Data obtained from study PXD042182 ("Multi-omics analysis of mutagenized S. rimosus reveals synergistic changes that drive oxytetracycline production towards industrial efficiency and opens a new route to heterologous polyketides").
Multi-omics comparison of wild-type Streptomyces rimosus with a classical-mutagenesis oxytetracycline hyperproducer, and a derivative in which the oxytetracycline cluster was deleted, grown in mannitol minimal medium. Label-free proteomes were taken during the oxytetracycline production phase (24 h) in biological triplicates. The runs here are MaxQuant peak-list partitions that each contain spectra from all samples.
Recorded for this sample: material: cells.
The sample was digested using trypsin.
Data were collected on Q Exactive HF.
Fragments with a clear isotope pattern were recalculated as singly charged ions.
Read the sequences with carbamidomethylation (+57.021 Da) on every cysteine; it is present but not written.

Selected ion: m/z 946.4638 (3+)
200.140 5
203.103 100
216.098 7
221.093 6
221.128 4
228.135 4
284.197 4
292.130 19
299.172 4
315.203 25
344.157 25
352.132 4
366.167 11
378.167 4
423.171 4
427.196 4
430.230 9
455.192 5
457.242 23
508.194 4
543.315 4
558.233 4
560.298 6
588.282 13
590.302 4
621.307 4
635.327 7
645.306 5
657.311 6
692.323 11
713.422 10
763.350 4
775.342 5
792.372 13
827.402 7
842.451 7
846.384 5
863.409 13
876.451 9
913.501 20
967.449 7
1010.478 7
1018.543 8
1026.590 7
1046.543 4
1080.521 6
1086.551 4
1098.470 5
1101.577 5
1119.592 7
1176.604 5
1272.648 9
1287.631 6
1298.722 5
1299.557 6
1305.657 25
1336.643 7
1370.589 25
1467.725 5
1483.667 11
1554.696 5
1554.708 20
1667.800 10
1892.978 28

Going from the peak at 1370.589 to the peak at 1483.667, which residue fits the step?
The residue matching the gap of 113.078 is leucine or isoleucine (L/I), residue mass 113.084.

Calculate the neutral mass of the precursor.
It comes to 2836.370 Da, via (m/z − 1.00728) × 3.

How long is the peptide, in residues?
Length: 26 residues.

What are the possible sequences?
#1 TNQIMGFAFCEALALIGIVMGYAYPS [0.99]

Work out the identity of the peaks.
y2 = 203.103, y3 = 366.167, b2 = 216.098, b3 = 344.157, b4 = 457.242, b5 = 588.282, b6 = 645.306, b7 = 792.372, b8 = 863.409, b9 = 1010.478, b11 = 1299.557, b12 = 1370.589, b13 = 1483.667, b14 = 1554.708, b15 = 1667.800, b7-NH3 = 775.342, b8-NH3 = 846.384, internal GY = 221.093, internal LIG = 284.197, internal GYA = 292.130, internal MGY = 352.132, internal MGYA = 423.171, internal GYAY = 455.192

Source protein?
ATP synthase subunit c (atpE, A0ABY3Z047), residues 54 to 79.

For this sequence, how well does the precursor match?
The error is +2.0 ppm, given a calculated m/z of 946.4619.